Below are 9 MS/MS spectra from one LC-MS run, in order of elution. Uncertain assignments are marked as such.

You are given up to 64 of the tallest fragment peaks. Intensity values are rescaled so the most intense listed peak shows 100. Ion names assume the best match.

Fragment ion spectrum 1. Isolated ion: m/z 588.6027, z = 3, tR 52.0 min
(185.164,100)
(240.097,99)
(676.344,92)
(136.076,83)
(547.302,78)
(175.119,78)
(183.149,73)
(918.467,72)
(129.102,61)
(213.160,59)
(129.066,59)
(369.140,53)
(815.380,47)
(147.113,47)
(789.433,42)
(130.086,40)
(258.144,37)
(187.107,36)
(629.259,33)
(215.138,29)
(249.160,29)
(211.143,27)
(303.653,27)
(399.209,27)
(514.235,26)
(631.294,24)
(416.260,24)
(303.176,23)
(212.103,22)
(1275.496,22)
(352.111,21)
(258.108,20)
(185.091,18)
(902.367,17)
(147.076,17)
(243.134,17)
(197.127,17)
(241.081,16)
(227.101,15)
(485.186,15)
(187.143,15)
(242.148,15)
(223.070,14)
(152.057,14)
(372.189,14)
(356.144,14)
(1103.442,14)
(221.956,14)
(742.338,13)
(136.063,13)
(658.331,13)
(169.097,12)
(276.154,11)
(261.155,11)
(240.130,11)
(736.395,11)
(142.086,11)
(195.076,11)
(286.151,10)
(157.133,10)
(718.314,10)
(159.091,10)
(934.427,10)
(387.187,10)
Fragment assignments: 136.076 is imm Y, 175.119 is y1, 185.164 is a2, 213.160 is b2, 399.209 is y3, 514.235 is y4, 629.259 is y5, 742.338 is y6, 902.367 is y7, 1103.442 is y9, 1275.496 is y11
Rank 1: IVLYGDSNC[Carbamidomethyl]LDDSHR
Probability correct: 98%
PTMs: carbamidomethylation on C9
Residues the ladder does not order: I1-V2, L3-Y4, G5-D6, S7-N8, S13-H14

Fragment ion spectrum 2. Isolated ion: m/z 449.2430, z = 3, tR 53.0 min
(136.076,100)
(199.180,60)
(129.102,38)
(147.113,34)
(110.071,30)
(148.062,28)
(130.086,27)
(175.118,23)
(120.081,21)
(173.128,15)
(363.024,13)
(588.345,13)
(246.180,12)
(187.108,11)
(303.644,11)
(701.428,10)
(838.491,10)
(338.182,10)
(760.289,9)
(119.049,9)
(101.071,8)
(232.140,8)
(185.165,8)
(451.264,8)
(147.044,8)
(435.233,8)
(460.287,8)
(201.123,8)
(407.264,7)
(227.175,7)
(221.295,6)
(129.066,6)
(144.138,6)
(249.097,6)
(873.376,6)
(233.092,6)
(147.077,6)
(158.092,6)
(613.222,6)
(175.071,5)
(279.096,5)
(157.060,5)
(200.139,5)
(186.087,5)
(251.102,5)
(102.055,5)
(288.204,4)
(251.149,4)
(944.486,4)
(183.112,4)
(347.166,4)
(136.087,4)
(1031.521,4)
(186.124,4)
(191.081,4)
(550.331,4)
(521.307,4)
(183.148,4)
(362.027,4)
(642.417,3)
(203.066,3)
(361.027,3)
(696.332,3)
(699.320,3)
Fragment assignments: no assignments
Rank 1: unidentified

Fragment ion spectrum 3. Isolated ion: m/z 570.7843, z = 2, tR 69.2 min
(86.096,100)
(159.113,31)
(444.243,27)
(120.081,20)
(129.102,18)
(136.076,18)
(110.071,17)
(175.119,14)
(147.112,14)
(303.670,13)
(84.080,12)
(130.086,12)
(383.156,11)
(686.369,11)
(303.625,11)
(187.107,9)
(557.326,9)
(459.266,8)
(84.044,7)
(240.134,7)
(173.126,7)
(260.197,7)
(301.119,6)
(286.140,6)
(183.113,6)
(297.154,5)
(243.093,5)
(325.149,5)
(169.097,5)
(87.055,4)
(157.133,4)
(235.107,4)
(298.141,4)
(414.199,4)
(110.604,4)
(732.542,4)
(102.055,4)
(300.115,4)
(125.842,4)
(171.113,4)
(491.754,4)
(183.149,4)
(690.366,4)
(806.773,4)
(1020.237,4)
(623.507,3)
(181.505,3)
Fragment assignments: no assignments
Rank 1: not identified

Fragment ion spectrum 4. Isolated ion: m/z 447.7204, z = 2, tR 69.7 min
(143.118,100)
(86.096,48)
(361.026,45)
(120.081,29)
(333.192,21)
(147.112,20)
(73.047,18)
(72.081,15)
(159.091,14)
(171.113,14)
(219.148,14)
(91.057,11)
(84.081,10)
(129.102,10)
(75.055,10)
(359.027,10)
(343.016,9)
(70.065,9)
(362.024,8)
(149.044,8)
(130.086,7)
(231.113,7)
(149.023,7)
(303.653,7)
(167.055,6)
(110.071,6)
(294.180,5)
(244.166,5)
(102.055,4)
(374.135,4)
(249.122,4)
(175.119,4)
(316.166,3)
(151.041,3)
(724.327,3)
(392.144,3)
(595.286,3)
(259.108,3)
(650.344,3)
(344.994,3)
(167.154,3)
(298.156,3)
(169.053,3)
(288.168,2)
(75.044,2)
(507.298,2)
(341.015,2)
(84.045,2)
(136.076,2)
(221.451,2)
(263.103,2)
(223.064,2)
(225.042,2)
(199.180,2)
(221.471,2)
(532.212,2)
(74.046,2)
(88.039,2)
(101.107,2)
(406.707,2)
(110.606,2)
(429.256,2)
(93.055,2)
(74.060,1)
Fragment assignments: no assignments
Rank 1: no confident match

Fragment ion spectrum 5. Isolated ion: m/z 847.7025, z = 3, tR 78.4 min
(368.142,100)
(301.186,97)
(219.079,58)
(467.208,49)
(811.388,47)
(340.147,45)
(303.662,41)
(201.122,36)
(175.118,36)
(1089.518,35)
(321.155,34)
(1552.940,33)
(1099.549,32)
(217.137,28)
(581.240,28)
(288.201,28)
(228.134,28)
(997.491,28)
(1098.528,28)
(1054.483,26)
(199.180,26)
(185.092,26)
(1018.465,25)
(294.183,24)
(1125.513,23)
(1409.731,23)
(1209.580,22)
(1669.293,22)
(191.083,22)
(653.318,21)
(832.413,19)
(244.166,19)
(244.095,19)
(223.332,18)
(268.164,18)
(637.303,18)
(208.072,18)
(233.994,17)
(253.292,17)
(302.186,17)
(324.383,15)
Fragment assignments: no assignments
Rank 1: no peptide assigned

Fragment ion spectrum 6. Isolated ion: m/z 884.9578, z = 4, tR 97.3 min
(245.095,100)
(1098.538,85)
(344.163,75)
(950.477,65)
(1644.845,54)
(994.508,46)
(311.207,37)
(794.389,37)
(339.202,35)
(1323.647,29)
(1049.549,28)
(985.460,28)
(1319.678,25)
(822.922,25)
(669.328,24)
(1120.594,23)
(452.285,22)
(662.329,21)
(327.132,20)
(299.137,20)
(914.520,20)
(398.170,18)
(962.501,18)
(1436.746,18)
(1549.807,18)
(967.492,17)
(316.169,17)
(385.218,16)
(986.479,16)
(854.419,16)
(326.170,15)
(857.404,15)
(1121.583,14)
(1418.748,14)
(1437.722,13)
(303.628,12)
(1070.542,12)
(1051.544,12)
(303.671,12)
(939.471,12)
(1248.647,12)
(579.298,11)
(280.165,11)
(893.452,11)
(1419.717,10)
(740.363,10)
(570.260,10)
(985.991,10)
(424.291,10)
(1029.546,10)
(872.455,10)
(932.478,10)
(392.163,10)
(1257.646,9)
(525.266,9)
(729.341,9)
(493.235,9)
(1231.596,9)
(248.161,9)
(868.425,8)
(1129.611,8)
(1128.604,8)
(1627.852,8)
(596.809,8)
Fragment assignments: 245.095 is internal PM[Oxidation], 248.161 is y2, 326.170 is internal VPE, 339.202 is internal QLP, 344.163 is internal PM[Oxidation]V, 385.218 is y3, 392.163 is b3, 452.285 is internal PAGIL, 493.235 is b8^2, 525.266 is internal PEVAQ, 570.260 is internal PM[Oxidation]VPE, 579.298 is y5, 662.329 is b12^2, 669.328 is internal PM[Oxidation]VPEV, 729.341 is b6, 794.389 is y7, 822.922 is y16^2, 857.404 is b7, 872.455 is y17^2, 893.452 is y8, 932.478 is y9-H2O, 950.477 is y9, 962.501 is y19-CH4SO^2, 985.460 is b8, 985.991 is y19-NH3^2, 994.508 is y19^2, 1049.549 is y10, 1051.544 is b30^3, 1070.542 is a9, 1098.538 is b9, 1120.594 is y11, 1231.596 is y12-NH3, 1248.647 is y12, 1319.678 is y13, 1323.647 is b12, 1418.748 is y14, 1419.717 is b13-NH3, 1436.746 is b13, 1549.807 is b14, 1644.845 is y16
Rank 1: MPYLSHQQLPAGILPM[Oxidation]VPEVAQAVGVSQGHHTK
Probability correct: 99%
PTMs: oxidation on M16
Residues the ladder does not order: M1-Y3, L4-H6, P10-G12, P15-M16, P18-E19, S27-Q28, G29-H30, T32-K33

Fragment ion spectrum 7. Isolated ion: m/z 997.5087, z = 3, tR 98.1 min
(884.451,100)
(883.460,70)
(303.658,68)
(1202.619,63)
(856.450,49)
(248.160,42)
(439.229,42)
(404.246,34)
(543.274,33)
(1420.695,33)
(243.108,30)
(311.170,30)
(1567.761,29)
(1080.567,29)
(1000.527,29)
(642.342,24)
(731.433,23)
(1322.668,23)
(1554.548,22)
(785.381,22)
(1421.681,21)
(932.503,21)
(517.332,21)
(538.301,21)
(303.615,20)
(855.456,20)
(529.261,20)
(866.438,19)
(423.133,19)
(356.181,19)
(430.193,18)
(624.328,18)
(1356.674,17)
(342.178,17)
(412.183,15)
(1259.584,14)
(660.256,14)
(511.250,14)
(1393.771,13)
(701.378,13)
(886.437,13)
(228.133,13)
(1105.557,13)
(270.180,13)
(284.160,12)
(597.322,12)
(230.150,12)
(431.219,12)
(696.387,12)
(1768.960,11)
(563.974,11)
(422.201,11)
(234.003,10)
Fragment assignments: no assignments
Rank 1: unidentified

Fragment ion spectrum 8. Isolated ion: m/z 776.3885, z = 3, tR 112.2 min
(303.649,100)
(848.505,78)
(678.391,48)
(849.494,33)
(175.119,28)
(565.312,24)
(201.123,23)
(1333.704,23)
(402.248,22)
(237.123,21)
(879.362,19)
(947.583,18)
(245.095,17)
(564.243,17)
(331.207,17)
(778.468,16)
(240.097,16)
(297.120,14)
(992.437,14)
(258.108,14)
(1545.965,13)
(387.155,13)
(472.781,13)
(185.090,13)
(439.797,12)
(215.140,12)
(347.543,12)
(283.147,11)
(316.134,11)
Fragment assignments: no assignments
Rank 1: unassigned

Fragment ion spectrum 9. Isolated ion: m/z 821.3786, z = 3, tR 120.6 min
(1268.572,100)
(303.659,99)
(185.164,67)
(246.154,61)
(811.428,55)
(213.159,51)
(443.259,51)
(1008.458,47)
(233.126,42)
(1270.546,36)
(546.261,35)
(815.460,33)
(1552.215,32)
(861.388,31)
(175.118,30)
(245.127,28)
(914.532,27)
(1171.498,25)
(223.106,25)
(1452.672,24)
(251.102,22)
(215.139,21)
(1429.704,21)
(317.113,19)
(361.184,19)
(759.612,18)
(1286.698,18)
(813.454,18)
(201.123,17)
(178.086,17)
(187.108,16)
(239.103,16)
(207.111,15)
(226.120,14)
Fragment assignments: no assignments
Rank 1: no confident match

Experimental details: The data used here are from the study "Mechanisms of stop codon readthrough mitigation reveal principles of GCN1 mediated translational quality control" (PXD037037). Species in the dataset: Caenorhabditis elegans and Homo sapiens. Protein cleavage by trypsin. The spectra come from Q Exactive HF, and fragmentation was by HCD.